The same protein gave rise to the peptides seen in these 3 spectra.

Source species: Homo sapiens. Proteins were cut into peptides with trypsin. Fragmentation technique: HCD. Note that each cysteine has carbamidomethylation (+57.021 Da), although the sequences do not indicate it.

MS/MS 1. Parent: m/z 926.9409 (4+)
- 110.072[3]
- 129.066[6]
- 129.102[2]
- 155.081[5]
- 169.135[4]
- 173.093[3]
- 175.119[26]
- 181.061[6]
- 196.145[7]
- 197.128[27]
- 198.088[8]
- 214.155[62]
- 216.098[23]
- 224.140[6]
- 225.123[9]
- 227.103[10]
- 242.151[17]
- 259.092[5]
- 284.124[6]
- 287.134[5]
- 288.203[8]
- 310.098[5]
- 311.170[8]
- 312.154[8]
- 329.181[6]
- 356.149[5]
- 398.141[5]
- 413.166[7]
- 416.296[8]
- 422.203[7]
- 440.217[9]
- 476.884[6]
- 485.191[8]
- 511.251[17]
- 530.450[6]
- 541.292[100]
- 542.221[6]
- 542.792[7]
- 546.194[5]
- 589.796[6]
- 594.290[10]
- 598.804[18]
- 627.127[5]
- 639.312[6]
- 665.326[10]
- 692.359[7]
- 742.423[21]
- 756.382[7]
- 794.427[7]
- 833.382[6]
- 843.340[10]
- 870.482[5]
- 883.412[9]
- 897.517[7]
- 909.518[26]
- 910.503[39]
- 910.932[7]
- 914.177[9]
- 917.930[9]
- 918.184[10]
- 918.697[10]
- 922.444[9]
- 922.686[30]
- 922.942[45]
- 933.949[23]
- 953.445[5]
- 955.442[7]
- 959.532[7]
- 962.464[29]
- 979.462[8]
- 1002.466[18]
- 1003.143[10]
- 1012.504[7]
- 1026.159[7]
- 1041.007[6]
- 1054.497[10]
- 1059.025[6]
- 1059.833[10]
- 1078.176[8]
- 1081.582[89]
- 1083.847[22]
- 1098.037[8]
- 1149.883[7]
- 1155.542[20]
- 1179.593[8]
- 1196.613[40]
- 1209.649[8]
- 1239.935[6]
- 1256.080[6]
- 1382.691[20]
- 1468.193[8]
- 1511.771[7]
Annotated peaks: y1 +R 175.12 | y2 +I 288.20 | y3 +K 416.30 | y5 +YY 742.42 | y6 +Q 870.48 | y8 +PN 1081.58 | y8²⁺ 541.29 | y9 +D 1196.61 | y9²⁺ 598.80 | y11 +SV 1382.69 | y12 +E 1511.77 | y12²⁺ 756.38 | y15²⁺ +PEE 933.95 | y16²⁺ +G 962.46 | y22²⁺ 1256.08 | y23³⁺ +H 883.41 | y27³⁺ 1002.47 | y28³⁺ +A 1026.16 | y29³⁺ +T 1059.83 | b2 +QL 242.15 | b3 +S 329.18 | y9-NH3 1179.59 | y9-H2O²⁺ 589.80 | y16-H2O²⁺ 953.45 | b2-H2O 224.14 | b2-NH3 225.12 | b3-H2O 311.17 | b3-NH3 312.15 | b4-NH3 440.22 | b5-NH3 511.25 | b13-H2O²⁺ 639.31 | b17-NH3²⁺ 833.38 | b19-H2O²⁺ 910.93 | a2 214.16 | prec-H2O⁴⁺ 922.44 | prec-NH3⁴⁺ 922.69 | int. GP 155.08 | int. AT 173.09 | int. SQ-H2O 198.09 | int. SQ 216.10 | int. PE 227.10 | int. EE 259.09 | int. GPE 284.12 | int. SQA 287.13 | int. GPEE 413.17 | int. PEEE 485.19 | imm H 110.07 | prec-NH3⁴⁺ isotope 922.94
Ranked matches:
  QLSQATAAATNHTTDNGVGPEEESVDPNQYYKIR (confidence 99%)

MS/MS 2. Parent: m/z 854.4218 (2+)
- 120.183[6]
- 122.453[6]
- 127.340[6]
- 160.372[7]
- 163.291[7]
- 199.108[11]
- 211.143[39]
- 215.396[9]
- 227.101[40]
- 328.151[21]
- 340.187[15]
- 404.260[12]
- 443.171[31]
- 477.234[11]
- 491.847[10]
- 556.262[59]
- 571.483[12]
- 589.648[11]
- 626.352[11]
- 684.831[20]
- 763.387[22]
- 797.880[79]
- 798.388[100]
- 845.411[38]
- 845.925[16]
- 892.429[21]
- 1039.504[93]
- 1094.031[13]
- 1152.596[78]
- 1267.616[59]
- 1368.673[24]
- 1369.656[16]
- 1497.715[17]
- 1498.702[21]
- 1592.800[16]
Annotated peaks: y3 +TRK 404.26 | y6 +TEE 763.39 | y7 +E 892.43 | y8 +F 1039.50 | y9 +L 1152.60 | y10 +N(+0.98) 1267.62 | y11 +T 1368.67 | y11²⁺ 684.83 | y12 +E 1497.72 | y13²⁺ +P 797.88 | b2 +LP 211.14 | b3 +E 340.19 | b5 +TN(+0.98) 556.26 | b7-H2O 798.39 | prec-H2O²⁺ 845.41 | prec-NH3²⁺ 845.93 | int. PE-CO 199.11 | int. PE 227.10 | int. PET 328.15 | int. TN(+0.98)LF 477.23
Ranked matches:
  LPETN(+0.98)LFETEETRK (confidence 99%)

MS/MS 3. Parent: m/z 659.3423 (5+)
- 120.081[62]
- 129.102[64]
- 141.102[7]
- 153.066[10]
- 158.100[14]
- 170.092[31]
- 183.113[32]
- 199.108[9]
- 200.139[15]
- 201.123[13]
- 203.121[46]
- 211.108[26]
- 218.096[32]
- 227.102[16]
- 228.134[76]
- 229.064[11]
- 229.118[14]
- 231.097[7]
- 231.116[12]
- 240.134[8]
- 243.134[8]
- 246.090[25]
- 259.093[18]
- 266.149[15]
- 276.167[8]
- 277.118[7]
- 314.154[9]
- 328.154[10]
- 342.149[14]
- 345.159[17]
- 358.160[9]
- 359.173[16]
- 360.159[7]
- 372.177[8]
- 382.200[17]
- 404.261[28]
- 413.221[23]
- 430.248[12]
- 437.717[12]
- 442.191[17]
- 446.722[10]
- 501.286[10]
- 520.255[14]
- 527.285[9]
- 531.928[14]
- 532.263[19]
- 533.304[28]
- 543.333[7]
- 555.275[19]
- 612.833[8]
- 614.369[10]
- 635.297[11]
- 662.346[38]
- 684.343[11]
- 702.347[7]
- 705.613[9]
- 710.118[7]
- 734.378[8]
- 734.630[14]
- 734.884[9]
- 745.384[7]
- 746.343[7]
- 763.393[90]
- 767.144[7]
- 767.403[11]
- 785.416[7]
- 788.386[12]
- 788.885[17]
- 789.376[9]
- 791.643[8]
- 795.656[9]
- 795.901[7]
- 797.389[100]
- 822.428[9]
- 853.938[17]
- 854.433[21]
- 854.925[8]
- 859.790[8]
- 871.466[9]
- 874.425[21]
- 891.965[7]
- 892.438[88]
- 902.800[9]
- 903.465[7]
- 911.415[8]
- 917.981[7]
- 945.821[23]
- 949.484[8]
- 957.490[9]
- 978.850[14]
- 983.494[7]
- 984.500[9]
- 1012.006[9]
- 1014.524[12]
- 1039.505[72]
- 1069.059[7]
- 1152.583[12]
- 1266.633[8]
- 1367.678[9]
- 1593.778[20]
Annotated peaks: y3 +TRK 404.26 | y4 +E 533.30 | y5 +E 662.35 | y6 +T 763.39 | y6²⁺ 382.20 | y7 +E 892.44 | y7²⁺ 446.72 | y8 +F 1039.51 | y8²⁺ 520.26 | y9 +L 1152.58 | y10 +N 1266.63 | y11 +T 1367.68 | y11²⁺ 684.34 | y13 +PE 1593.78 | y13²⁺ 797.39 | y13³⁺ 531.93 | y14²⁺ +L 853.94 | y15²⁺ +K 917.98 | y16²⁺ +M 983.49 | y17²⁺ +G 1012.01 | y22³⁺ 859.79 | y23³⁺ +E 902.80 | y24³⁺ +E 945.82 | y25³⁺ +V 978.85 | b2 +IN 228.13 | b3 +M 359.17 | y1-H2O 129.10 | y6-H2O 745.38 | y7-H2O 874.43 | y7-H2O²⁺ 437.72 | y13-H2O²⁺ 788.39 | y13-NH3²⁺ 788.89 | b2-NH3 211.11 | b3-NH3 342.15 | a2 200.14 | int. PE-CO 199.11 | int. VE-CO 201.12 | int. MV-CO 203.12 | int. NM-CO 218.10 | int. PE 227.10 | int. VE 229.12 | int. ET 231.10 | int. MV 231.12 | int. EL 243.13 | int. NM 246.09 | int. EE 259.09 | int. FE 277.12 | int. NMV 345.16 | int. VEE 358.16 | int. MVE 360.16 | int. EEL 372.18 | int. LGMK 430.25 | int. PETN 442.19 | int. PETNL 555.28 | int. PETNLF 702.35 | imm F 120.08 | y13³⁺ isotope 532.26 | y14²⁺ isotope 854.43
Ranked matches:
  INMVEELEKALGMKLPETNLFETEETRK (confidence 99%)

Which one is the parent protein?
Lysine--tRNA ligase (KARS1, Q15046).

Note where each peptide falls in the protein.
QLSQATAAATNHTTDNGVGPEEESVDPNQYYKIR (47-80), INMVEELEKALGMKLPETNLFETEETRK (394-421), LPETNLFETEETRK (408-421).

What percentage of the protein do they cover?
62/597 residues (10%).